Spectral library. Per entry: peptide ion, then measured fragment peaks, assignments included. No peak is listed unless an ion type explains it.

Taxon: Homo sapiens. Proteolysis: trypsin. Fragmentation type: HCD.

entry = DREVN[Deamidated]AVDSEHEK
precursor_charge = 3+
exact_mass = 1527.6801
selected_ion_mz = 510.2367
m/z (Th)	RA	assignment
843.386	16	y7
785.382	5	b7
744.317	66	y6
727.295	4	y6-17
726.310	6	y6-18
686.312	100	b6
658.319	4	a6
629.290	26	y5
615.274	44	b5
542.261	6	y4
500.248	17	b4
472.254	4	a4
469.167	8	int DSEH
422.197	13	y7^2
413.217	15	y3
401.178	7	b3
372.662	12	y6^2
315.149	9	y5^2
276.156	7	y2
267.109	6	int EH
258.146	6	y2-18
215.103	7	int VN[Deamidated]
203.067	8	int DS
187.072	5	int N[Deamidated]A
185.056	11	int DS-18
159.077	7	int N[Deamidated]A-28
147.113	17	y1
130.087	8	y1-17
129.103	14	y1-18
110.072	11	imm H
102.056	9	imm E
Probability: 0.99

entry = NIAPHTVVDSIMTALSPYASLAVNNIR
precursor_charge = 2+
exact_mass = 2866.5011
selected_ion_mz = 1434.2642
m/z (Th)	RA	assignment
2335.243	15	y22
2234.191	18	y21
2135.124	39	y20
2036.057	35	y19
1921.025	39	y18
1720.909	56	y16
1650.854	30	b16
1632.844	12	b16-18
1589.866	40	y15
1563.822	34	b15
1488.820	35	y14
1450.738	22	b14
1425.754	83	parent-17^2
1425.257	29	parent-18^2
1417.778	48	y13
1379.703	14	b13
1320.695	17	y25^2
1304.698	85	y12
1285.178	64	y24^2
1278.654	25	b12
1276.674	21	y24-17^2
1276.171	11	y24-18^2
1217.666	100	y11
1147.612	27	b11
1129.602	24	b11-18
1034.527	16	b10
957.550	11	y9
947.496	44	b9
886.512	19	y8
832.469	31	b8
733.400	36	b7
715.389	16	b7-18
686.395	20	y6
634.331	28	b6
615.357	12	y5
533.284	17	b5
516.290	25	y4
235.119	13	int PH
Probability: 0.99